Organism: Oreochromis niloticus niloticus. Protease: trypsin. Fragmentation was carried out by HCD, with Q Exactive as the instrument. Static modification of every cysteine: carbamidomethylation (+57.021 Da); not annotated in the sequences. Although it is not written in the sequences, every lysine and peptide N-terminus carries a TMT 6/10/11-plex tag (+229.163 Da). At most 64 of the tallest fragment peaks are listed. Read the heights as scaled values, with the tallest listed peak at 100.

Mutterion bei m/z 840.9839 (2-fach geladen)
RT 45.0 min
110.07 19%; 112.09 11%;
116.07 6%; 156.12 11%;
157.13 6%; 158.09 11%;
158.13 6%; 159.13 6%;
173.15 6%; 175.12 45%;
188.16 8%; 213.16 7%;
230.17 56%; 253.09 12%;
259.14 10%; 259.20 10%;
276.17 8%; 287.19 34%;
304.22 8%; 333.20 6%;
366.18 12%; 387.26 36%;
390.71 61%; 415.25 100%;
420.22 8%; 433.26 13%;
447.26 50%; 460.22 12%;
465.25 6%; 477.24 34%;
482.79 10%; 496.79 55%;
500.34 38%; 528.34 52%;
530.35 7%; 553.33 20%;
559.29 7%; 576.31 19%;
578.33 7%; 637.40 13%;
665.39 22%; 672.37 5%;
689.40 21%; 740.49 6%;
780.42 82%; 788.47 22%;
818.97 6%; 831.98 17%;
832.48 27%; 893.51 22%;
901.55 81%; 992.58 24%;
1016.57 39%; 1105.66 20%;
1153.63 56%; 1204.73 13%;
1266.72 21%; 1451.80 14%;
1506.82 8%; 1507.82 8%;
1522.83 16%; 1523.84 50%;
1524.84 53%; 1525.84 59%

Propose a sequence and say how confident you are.
GQIHDIVLVGGSTR (very strong)

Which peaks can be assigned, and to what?
Imm-H	110.07
Imm-R-17	112.09
y1-17	158.09
y1	175.12
internal IV	213.16
intact tag	230.17
internal HD	253.09
y2-17	259.14
a1	259.20
y2	276.17
b1	287.19
internal IHD	366.18
a2	387.26
b2	415.25
y4	420.22
y5-17	460.22
internal HDIV	465.25
y5	477.24
b7^2+	496.79
a3	500.34
b3	528.34
b8^2+	553.33
y6-17	559.29
y6	576.31
a4	637.40
b4	665.39
y7-17	672.37
y7	689.40
b5	780.42
y8	788.47
precursor-18^2+	831.98
precursor-17^2+	832.48
b6	893.51
y9	901.55
b7	992.58
y10	1016.57
b8	1105.66
y11	1153.63
b9	1204.73
y12	1266.72

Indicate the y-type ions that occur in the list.
y1, y2, y4, y5, y6, y7, y8, y9, y10, y11 and y12.

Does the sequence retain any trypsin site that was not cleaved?
None.

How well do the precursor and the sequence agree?
The theoretical m/z is 840.9834, which gives an error of +0.6 ppm.